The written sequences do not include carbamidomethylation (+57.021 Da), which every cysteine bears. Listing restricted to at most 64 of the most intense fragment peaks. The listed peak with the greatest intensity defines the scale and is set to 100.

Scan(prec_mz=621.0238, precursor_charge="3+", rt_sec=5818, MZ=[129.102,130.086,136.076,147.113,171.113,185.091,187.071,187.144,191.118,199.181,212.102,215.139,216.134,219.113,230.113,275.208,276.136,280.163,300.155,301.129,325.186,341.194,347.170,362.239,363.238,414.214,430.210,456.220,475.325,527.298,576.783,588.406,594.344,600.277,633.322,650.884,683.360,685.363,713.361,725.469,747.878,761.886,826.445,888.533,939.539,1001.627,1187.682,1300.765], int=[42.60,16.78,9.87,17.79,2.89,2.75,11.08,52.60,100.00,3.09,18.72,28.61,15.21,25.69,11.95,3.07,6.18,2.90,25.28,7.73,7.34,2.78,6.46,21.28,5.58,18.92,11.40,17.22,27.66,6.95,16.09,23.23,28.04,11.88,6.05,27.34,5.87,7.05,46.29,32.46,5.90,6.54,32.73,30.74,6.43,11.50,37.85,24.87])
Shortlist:
  AFQTILGEIYHIISKK: almost certain
Formula: C88H141N21O23; Precursor mass error: -0.7 ppm; Explained intensity: 79%; Backbone bonds with an ion: 11 of 15; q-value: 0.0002; Protein's organism: Arabidopsis thaliana; Measured neutral mass: 1860.050 Da; Order not shown by the fragments: A1-F2, T4-I5, G7-I9
Peak labels: 129.102 -> y1-H2O; 130.086 -> y1-NH3; 136.076 -> imm. Y; 147.113 -> y1; 171.113 -> internal LG; 187.071 -> internal GE; 187.144 -> internal TI-CO; 191.118 -> a2; 212.102 -> internal QT-H2O; 215.139 -> internal TI; 216.134 -> internal SK; 219.113 -> b2; 230.113 -> internal QT; 275.208 -> y2; 276.136 -> internal FQ; 300.155 -> internal LGE; 301.129 -> internal YH; 347.170 -> b3; 362.239 -> y3; 363.238 -> y6(2+); 414.214 -> internal IYH; 430.210 -> b4-H2O; 475.325 -> y4; 527.298 -> internal IYHI; 588.406 -> y5; 594.344 -> y10(2+); 650.884 -> y11(2+); 685.363 -> b12-NH3(2+); 725.469 -> y6; 888.533 -> y7; 1187.682 -> y10; 1300.765 -> y11

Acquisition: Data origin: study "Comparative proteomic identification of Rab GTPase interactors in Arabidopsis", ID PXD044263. Derived from Arabidopsis thaliana. Recorded for this sample: strain: Col-0; material: roots; treatment: naphthyl acetic acid; dose: 5 µM; time: 3 days after treatment (17 days growth); medium: 0.3x Murashige and Skoog, 1% sucrose, liquid; extract: anti-GFP co-immunoprecipitation of crosslinked microsomes. Protein cleavage by trypsin. The peptides were measured on Q Exactive.